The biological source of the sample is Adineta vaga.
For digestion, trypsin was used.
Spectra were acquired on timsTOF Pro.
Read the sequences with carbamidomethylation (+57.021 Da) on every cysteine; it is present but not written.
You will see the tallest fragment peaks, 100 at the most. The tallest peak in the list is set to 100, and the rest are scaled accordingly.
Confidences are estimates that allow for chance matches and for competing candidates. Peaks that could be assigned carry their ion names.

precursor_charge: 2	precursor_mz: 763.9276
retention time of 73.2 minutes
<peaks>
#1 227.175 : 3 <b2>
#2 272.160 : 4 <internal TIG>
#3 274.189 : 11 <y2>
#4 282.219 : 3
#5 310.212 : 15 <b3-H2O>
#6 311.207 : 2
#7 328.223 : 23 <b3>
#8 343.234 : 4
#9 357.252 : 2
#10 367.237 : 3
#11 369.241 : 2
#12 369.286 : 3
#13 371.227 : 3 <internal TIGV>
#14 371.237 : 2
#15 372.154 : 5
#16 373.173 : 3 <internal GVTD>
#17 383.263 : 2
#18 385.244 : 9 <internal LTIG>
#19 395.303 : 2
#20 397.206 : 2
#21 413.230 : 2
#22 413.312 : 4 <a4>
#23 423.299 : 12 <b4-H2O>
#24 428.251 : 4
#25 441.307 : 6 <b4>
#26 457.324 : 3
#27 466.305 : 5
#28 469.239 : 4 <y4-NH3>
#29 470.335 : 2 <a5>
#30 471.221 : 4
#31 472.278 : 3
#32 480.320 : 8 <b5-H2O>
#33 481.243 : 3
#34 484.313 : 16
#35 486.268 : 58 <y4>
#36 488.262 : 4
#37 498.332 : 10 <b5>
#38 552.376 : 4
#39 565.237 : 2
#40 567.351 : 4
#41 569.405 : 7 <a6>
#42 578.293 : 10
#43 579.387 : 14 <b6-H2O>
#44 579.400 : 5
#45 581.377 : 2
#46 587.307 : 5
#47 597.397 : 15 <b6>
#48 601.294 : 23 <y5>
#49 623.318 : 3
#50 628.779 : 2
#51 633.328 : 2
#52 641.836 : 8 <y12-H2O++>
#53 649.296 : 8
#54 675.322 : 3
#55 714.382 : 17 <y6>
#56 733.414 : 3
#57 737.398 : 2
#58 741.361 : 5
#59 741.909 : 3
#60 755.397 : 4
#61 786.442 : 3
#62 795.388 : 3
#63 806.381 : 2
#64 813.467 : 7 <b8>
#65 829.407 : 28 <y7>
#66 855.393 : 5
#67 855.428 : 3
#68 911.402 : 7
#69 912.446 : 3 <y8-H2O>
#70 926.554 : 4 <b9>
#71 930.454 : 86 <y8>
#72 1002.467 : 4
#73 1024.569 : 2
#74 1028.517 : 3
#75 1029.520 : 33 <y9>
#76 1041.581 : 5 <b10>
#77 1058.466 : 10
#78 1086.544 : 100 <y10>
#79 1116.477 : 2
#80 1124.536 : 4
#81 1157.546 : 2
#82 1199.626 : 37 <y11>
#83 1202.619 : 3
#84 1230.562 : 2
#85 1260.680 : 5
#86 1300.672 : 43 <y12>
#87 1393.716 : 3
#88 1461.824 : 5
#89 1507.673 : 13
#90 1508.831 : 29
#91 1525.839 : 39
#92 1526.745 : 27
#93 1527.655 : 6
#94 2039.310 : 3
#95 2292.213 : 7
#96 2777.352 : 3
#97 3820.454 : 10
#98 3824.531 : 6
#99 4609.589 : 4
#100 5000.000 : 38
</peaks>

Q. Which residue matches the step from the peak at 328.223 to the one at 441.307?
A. The observed gap, 113.084, agrees with the residue mass of leucine or isoleucine (L/I), 113.084.

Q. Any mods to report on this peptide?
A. No, there is none to report.

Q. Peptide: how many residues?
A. Length: 14 residues.

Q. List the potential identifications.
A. ILTIGVTDLDPDVR (very strong, 99%)

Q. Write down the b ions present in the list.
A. b2, b3, b4, b5, b6, b8, b9 and b10.

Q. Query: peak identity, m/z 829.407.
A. The peak at m/z 829.407 is assigned to y7, which represents the last 7 residues (DLDPDVR), charge 1+.

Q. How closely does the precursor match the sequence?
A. That is an error of +3.6 ppm, since the calculated m/z is 763.9249.

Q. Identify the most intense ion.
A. m/z 1086.544 corresponds to y10, i.e. the last 10 residues (GVTDLDPDVR), charge 1+.